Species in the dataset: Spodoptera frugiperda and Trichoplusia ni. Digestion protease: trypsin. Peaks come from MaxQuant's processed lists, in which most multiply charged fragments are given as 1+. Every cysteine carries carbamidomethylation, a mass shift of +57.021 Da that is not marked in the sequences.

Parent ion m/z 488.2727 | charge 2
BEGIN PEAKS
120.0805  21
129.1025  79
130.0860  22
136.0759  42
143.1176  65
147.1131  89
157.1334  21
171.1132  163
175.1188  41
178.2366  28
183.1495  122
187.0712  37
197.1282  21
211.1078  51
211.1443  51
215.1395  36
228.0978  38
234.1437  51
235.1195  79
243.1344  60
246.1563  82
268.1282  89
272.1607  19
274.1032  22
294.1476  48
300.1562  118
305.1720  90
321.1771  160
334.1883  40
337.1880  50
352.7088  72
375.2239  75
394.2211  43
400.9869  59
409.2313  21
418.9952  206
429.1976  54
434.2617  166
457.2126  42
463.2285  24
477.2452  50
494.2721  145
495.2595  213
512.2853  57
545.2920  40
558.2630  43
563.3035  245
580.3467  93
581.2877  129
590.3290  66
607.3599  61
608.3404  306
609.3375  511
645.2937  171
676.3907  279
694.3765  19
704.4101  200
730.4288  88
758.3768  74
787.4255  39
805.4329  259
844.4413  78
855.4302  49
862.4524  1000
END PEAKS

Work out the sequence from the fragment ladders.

The precursor m/z of 488.2727 at charge 2+ translates to a neutral mass of 974.531 Da.

The y series is read from the C-terminus and starts from water plus a proton (19.018):
y1 147.1131: +128.0953 = K
y2 234.1437: +87.0306 = S
y3 321.1771: +87.0334 = S
y4 434.2617: +113.0846 = L/I
y5 563.3035: +129.0418 = E
y6 676.3907: +113.0872 = L/I
y7 805.4329: +129.0422 = E
y8 862.4524: +57.0195 = G
MH+ minus the last y ion: 113.09 = L/I

b-ion ladder, read starting at the N-terminus, from a single proton (1.007):
b2 171.1132: +170.1059 = tentatively A + V, or G + L/I, order unknown
b3 300.1562: +129.0430 = E

The matching sequence is LGELELSSK, which has a calculated mass of 974.528 Da. The masses do not tell L from I, so that choice is not read from the ladders.

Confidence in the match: 0.99
Peaks accounted for: 129.1025 y1-H2O; 130.0860 y1-NH3; 143.1176 a2; 147.1131 y1; 171.1132 b2; 187.0712 internal-GE; 215.1395 internal-EL-CO; 234.1437 y2; 243.1344 internal-EL; 272.1607 a3; 300.1562 b3; 321.1771 y3; 429.1976 internal-GELE; 434.2617 y4; 545.2920 y5-H2O; 563.3035 y5; 676.3907 y6; 787.4255 y7-H2O; 805.4329 y7; 844.4413 y8-H2O; 862.4524 y8